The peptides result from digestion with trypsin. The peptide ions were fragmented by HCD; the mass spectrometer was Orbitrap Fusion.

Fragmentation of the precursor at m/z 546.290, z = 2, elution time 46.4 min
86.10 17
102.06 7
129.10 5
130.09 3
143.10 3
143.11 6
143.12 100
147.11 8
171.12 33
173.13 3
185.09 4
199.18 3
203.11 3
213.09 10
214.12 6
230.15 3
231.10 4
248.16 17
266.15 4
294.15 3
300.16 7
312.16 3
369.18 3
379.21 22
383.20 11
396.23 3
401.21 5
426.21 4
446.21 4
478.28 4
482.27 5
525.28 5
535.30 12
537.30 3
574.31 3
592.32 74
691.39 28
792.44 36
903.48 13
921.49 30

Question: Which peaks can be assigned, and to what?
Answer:
147.11,y1 +K
248.16,y2 +T
379.21,y3 +M
478.28,y4 +V
535.30,y5 +G
592.32,y6 +G
691.39,y7 +V
792.44,y8 +T
921.49,y9 +E
171.12,b2 +GI
300.16,b3 +E
401.21,b4 +T
129.10,y1-18
130.09,y1-17
230.15,y2-18
574.31,y6-18
903.48,y9-18
383.20,b4-18
482.27,b5-18
143.12,a2
537.30,precursor-18^2
203.11,internal ET-28
213.09,internal ET-18
214.12,internal VGG
231.10,internal ET
86.10,imm(L/I)
102.06,imm(E)

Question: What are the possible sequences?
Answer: GIETVGGVMTK
Estimated probability: 99%
Other contenders: -